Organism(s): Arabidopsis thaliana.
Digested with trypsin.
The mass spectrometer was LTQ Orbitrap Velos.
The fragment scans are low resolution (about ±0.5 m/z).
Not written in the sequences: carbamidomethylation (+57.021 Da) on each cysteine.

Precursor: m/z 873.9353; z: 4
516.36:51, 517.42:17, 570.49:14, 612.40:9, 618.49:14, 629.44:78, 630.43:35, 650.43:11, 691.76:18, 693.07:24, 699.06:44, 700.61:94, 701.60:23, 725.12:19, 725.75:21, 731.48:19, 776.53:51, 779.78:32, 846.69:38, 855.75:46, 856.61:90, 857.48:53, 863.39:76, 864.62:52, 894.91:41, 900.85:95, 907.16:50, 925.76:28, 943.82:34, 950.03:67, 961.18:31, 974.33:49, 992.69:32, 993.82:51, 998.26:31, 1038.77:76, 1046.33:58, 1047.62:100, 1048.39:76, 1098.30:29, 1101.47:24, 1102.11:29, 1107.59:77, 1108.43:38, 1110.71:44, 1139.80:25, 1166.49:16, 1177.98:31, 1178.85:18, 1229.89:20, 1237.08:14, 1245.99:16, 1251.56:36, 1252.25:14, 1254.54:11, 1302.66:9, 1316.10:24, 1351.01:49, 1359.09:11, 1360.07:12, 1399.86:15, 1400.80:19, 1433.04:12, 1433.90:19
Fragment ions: nothing assigned
Potential peptides: no reliable match